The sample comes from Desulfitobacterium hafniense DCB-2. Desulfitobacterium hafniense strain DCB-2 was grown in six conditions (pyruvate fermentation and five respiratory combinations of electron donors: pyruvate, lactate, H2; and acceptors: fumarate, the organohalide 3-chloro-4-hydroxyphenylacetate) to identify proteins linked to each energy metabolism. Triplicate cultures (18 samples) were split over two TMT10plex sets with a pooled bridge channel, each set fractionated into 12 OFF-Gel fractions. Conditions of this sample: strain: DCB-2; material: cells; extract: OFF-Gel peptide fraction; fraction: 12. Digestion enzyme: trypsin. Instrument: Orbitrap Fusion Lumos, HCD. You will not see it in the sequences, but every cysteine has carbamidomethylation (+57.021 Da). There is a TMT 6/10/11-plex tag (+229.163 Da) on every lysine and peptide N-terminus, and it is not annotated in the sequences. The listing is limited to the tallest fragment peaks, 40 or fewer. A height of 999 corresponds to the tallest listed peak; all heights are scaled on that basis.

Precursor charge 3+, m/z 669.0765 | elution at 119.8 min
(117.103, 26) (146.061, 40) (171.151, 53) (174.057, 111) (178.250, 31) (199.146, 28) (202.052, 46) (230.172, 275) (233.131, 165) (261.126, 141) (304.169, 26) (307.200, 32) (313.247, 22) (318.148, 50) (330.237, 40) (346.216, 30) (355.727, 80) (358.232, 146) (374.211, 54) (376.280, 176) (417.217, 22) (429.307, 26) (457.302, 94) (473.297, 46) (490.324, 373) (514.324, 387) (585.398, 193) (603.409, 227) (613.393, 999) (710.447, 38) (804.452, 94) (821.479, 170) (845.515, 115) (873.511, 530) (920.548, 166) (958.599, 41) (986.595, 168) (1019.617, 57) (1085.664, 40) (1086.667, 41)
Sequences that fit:
* QVGVPYIVVW[Dioxidation]LNK [90%]
Modifications: dioxidation on W10 | Formula: C90[13C]8H155N19[15N]2O23 | Theoretical neutral mass: 2004.1814 Da | Error: +13.1 ppm | Matched intensity: 92% | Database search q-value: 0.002 | Protein: Elongation factor Tu (tuf, B8G1W4)
Peak labels: 171.151 = int. VV-CO | 199.146 = int. VV | 230.172 = cleaved tag | 233.131 = int. PY-CO | 261.126 = int. PY | 318.148 = int. VW[Dioxidation] | 330.237 = a1 | 358.232 = b1 | 374.211 = int. PYI | 376.280 = y1 | 417.217 = int. VVW[Dioxidation] | 429.307 = a2 | 457.302 = b2 | 473.297 = y2-NH3 | 490.324 = y2 | 514.324 = b3 | 585.398 = y3-H2O | 603.409 = y3 | 613.393 = b4 | 710.447 = b5 | 804.452 = y4-NH3 | 821.479 = y4 | 845.515 = a6 | 873.511 = b6 | 920.548 = y5 | 958.599 = a7 | 986.595 = b7 | 1019.617 = y6 | 1085.664 = b8 | 1086.667 = b8 isotope